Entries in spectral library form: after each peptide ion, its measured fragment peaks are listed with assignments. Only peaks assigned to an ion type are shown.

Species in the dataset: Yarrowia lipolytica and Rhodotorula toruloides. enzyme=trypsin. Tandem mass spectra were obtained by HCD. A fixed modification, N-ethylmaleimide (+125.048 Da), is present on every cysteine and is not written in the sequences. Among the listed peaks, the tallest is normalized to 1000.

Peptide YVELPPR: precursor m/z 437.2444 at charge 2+
136.075 (581) Imm-Y | 175.119 (166) y1 | 183.149 (29) internal LP-CO |
201.123 (30) internal VE-CO | 211.143 (36) internal LP | 229.118 (35) internal VE |
235.144 (863) a2 | 255.145 (27) y2-NH3 | 263.139 (223) b2 |
272.171 (97) y2 | 352.197 (100) y3-NH3 | 369.224 (339) y3 |
392.180 (77) b3 | 482.307 (293) y4 | 593.339 (83) y5-H2O |
611.349 (1000) y5 | 710.412 (113) y6
How sure: very strong, 99%

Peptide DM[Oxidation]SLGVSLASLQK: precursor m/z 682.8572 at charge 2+
129.102 (41) y1-H2O | 147.112 (55) y1 | 173.128 (45) internal SL-CO |
199.071 (63) b2-CH4SO | 201.123 (37) internal SL | 257.159 (38) y2-H2O |
258.144 (78) y2-NH3 | 263.069 (446) b2 | 275.171 (62) y2 |
286.102 (50) b3-CH4SO | 332.091 (298) b3-H2O | 350.101 (289) b3 |
388.255 (49) y3 | 445.175 (140) b4-H2O | 475.287 (170) y4 |
502.201 (48) b5-H2O | 520.208 (46) b5 | 546.324 (132) y5 |
591.278 (41) a6 | 601.266 (44) b6-H2O | 619.276 (48) b6 |
650.860 (54) prec-CH4SO^2 | 659.408 (111) y6 | 673.850 (42) prec-H2O^2 |
746.441 (559) y7 | 845.508 (159) y8 | 902.529 (1000) y9 |
1015.614 (187) y10 | 1084.635 (41) y11-H2O | 1102.644 (472) y11
How sure: very strong, 99%

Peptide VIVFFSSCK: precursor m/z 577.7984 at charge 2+
120.081 (70) Imm-F | 129.102 (19) y1-H2O | 147.113 (17) y1 |
185.165 (664) a2 | 213.160 (398) b2 | 219.149 (58) internal VF-CO |
247.144 (52) internal VF | 312.228 (70) b3 | 375.170 (47) y2 |
462.202 (48) y3 | 471.722 (21) y7^2 | 549.235 (90) y4 |
696.303 (250) y5 | 843.370 (426) y6 | 924.427 (17) y7-H2O |
942.439 (1000) y7 | 1055.525 (78) y8
How sure: very strong, 99%